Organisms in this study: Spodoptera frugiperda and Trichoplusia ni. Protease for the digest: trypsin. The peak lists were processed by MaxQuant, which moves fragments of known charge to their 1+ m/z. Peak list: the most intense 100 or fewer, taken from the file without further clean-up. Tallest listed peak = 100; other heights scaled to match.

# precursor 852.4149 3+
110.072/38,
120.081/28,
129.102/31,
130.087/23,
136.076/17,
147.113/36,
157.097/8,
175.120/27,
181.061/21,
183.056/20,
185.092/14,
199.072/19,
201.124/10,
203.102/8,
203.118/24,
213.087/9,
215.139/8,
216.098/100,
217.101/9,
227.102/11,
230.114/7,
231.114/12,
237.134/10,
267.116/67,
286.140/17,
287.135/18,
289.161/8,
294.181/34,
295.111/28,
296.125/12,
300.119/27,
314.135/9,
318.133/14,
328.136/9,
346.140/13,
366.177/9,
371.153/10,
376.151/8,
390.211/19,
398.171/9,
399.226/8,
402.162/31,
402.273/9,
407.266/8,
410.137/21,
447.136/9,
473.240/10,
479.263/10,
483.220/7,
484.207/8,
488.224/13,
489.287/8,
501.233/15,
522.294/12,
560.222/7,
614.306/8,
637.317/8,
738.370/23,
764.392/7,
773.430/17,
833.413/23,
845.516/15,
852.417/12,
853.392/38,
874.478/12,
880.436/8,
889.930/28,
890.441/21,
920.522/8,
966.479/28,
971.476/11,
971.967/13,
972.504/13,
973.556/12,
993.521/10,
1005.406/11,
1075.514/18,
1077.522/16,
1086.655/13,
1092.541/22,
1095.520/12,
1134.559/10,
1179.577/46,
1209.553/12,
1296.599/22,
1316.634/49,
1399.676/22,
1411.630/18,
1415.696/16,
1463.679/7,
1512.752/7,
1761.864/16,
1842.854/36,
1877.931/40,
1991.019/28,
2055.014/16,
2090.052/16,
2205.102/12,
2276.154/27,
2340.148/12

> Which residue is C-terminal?
Arginine, i.e. R.

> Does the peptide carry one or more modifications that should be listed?
Yes, oxidation on M11 and dioxidation on W14.

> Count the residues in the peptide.
The peptide has 22 residues.

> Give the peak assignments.
216.098 -> b2; 1316.634 -> y11; 1179.577 -> y10; 1877.931 -> y16-CH4SO; 110.072 -> H immonium; 1842.854 -> y15; 402.162 -> b4; 1991.019 -> y17-CH4SO; 175.120 -> y1; 2276.154 -> y20-CH4SO; 833.413 -> b8-NH3; 1092.541 -> y9; 1399.676 -> y12-CH4SO; 390.211 -> y3; 199.072 -> b2-NH3; 1075.514 -> y9-NH3; 287.135 -> b3; 286.140 -> internal ADV; 773.430 -> y7; 1077.522 -> y18^2; 2055.014 -> y17; 501.233 -> b5; 2205.102 -> y19-CH4SO; 852.417 -> prec^3; 2340.148 -> y20; 874.478 -> y8; 971.476 -> y16^2; 479.263 -> internal IVHE; 473.240 -> a5; 217.101 -> b2 M+1; 366.177 -> internal VHE; 489.287 -> y4; 614.306 -> b6; 484.207 -> b5-NH3; 289.161 -> y2; 399.226 -> internal ADVI; 1463.679 -> b13; 1512.752 -> y13-CH4SO; 483.220 -> b5-H2O

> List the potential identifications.
SQADVIVHEIM[+15.9949]HSW[+31.9898]TGNLVTNR
Assignment confidence: fairly confident, 90%

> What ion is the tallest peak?
What appears at m/z 216.098 is b2, namely the first 2 residues (SQ), charge 1+.

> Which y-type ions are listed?
y1, y2, y3, y4, y7, y8, y9, y10, y11, y15, y16, y17, y18 and y20.

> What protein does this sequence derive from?
Leukotriene A-4 hydrolase isoform X1 (LOC118266432, A0A9R0EHW0, Spodoptera frugiperda), residues 354 to 375.